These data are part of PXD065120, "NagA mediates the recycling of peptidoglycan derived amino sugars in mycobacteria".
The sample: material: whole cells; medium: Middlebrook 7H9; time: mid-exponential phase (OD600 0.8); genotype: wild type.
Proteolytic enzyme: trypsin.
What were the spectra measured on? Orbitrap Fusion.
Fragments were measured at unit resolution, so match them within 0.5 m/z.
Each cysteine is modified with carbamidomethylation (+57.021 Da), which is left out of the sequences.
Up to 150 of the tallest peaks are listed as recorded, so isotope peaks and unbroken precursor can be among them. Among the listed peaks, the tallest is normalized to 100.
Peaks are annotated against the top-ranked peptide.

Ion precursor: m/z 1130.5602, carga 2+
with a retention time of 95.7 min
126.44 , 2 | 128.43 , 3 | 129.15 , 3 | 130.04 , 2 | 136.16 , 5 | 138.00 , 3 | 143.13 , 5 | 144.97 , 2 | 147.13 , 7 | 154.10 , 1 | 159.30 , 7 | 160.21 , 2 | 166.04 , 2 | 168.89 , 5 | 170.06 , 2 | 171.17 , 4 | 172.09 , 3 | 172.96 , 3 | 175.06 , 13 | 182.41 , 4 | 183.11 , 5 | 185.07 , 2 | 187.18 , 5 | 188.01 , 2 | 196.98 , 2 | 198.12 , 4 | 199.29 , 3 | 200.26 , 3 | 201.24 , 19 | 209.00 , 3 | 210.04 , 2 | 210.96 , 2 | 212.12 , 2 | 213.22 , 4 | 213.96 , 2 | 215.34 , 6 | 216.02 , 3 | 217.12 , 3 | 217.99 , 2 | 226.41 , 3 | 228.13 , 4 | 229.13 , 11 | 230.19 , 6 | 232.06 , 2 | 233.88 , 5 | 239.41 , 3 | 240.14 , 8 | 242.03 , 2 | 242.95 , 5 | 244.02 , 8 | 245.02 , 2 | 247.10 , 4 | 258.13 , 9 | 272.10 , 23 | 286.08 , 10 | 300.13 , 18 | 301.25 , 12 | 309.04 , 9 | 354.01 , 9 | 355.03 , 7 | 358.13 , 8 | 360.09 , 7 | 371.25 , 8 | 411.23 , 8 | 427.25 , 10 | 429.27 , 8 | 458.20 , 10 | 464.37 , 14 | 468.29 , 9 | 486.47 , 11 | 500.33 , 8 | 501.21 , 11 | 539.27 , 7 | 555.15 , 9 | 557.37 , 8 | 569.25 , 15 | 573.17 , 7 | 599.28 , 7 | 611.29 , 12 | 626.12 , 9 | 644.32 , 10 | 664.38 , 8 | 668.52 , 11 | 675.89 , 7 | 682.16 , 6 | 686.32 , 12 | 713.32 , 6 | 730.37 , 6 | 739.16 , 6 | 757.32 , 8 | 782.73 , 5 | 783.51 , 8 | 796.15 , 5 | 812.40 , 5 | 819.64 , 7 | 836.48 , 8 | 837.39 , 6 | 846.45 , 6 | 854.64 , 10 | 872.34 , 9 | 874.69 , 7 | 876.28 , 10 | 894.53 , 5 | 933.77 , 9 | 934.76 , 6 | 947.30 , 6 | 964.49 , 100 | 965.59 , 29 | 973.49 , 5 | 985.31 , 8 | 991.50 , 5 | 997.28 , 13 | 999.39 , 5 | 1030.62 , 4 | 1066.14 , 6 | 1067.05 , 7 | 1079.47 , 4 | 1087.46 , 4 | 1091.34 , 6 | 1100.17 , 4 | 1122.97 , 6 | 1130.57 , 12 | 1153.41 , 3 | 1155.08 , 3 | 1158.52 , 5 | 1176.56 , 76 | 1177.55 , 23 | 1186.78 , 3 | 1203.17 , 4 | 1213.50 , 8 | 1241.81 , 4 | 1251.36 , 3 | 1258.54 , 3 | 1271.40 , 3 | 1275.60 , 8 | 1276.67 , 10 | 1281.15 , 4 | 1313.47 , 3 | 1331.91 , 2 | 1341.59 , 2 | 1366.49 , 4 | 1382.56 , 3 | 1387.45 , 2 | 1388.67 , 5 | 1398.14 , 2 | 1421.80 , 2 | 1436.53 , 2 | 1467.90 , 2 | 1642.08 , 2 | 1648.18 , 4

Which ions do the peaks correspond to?
147.13 -> y1 | 464.37 -> y4 | 611.29 -> y5 | 964.49 -> y10 | 1079.47 -> y11 | 1176.56 -> y12 | 1275.60 -> y13 | 1388.67 -> y14 | 229.13 -> b2 | 300.13 -> b3 | 429.27 -> b4 | 500.33 -> b5 | 644.32 -> b7 | 757.32 -> b8 | 872.34 -> b9 | 129.15 -> y1-H2O | 664.38 -> y6-H2O | 1158.52 -> y12-H2O | 411.23 -> b4-H2O | 569.25 -> b6-H2O | 201.24 -> a2 | 272.10 -> a3 | 136.16 -> Y immonium | 965.59 -> y10 isotope | 1177.55 -> y12 isotope

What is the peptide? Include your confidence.
- EVAEASGLDLVPDPGGAAFYGPK (prob. 0.99)